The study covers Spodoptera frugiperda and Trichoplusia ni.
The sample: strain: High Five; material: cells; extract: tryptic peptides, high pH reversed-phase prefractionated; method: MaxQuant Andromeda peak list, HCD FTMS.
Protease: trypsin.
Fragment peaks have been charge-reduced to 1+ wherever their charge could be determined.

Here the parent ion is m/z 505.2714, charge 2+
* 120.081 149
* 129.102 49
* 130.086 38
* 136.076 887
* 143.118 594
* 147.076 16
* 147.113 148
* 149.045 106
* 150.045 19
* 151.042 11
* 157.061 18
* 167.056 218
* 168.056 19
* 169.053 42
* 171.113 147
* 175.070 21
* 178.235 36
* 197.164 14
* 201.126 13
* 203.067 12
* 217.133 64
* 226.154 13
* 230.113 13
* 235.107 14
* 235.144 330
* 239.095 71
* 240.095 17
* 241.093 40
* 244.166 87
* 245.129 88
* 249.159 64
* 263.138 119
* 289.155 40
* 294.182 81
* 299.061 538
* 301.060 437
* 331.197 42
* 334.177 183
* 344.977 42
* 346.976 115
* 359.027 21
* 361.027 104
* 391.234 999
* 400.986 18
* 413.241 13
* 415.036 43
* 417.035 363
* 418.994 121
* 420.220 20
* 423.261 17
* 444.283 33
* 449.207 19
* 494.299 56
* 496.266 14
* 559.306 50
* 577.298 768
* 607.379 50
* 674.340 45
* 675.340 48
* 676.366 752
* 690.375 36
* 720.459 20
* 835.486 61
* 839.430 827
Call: GLYVADPFK
Probability: 99%
Also possible: none close
Molecular formula: C49H72N10O13
Monoisotopic mass: 1008.5280 Da
Mass error: +0.2 ppm
Intensity explained: 67%
Backbone bonds with an ion: 6 of 8
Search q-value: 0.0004
Protein: Renin receptor (LOC113496332, A0A7E5VSQ5)
Species: Trichoplusia ni
Ion assignments: y1 147.113, y2 294.182, y3 391.234, y5 577.298, y5^2 289.155, y6 676.366, y7 839.430, y7^2 420.220, b2 171.113, b3 334.177, y1-H2O 129.102, y1-NH3 130.086, a2 143.118, parent-H2O^2 496.266, internal PF-CO 217.133, internal YV-CO 235.144, internal PF 245.129, internal YV 263.138, internal YVAD 449.207, Imm-F 120.081, Imm-Y 136.076